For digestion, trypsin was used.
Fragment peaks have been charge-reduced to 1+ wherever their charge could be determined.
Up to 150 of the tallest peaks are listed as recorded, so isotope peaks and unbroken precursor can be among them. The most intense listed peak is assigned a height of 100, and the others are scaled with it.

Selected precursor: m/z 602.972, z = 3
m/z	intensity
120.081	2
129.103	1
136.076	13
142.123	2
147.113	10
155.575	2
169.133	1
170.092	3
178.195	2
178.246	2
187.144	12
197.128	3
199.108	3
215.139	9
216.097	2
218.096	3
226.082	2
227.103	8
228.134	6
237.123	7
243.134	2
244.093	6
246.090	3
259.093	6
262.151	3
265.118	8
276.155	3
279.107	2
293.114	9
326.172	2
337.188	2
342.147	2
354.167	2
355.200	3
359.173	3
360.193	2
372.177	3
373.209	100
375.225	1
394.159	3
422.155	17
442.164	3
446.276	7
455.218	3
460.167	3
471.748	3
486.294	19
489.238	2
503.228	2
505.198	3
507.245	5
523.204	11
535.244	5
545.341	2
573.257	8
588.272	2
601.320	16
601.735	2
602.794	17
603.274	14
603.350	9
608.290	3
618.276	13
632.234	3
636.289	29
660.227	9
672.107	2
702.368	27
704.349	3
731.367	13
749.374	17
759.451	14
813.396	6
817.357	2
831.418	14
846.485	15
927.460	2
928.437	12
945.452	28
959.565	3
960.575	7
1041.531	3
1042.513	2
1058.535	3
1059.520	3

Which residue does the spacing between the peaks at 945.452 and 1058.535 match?
The spacing comes out at 113.083. That corresponds to leucine or isoleucine (L/I), residue mass 113.084.

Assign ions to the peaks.
* 147.113 = y1 +K
* 276.155 = y2 +E
* 373.209 = y3 +P
* 486.294 = y4 +I
* 601.320 = y5 +D
* 702.368 = y6 +T
* 831.418 = y7 +E
* 945.452 = y8 +N
* 1058.535 = y9 +L
* 215.139 = b2 +LT
* 507.245 = b4 +YE
* 636.289 = b5 +E
* 749.374 = b6 +I
* 129.103 = y1-H2O
* 355.200 = y3-H2O
* 813.396 = y7-H2O
* 197.128 = b2-H2O
* 360.193 = b3-H2O
* 489.238 = b4-H2O
* 618.276 = b5-H2O
* 731.367 = b6-H2O
* 187.144 = a2
* 608.290 = a5
* 199.108 = PE-CO internal
* 216.097 = NE-CO internal
* 226.082 = NE-H2O internal
* 227.103 = PE internal
* 228.134 = LN internal
* 237.123 = TY-CO internal
* 243.134 = EI internal
* 244.093 = NE internal
* 259.093 = EE internal
* 265.118 = TY internal
* 293.114 = YE internal
* 326.172 = DIP internal
* 354.167 = EEI-H2O internal
* 372.177 = EEI internal
* 394.159 = TYE internal
* 422.155 = YEE internal
* 460.167 = NETD internal
* 523.204 = TYEE internal
* 535.244 = YEEI internal
* 136.076 = immonium Y

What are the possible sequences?
LTYEEILNETDIPEK, 99%

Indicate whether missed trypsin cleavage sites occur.
Zero.

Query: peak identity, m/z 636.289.
The annotation at m/z 636.289 is b5, which stands for the first 5 residues (LTYEE), charge 1+.

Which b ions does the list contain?
b2, b4, b5 and b6.

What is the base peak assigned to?
The peak at m/z 373.209 comes from y3, that is, the last 3 residues (PEK), charge 1+.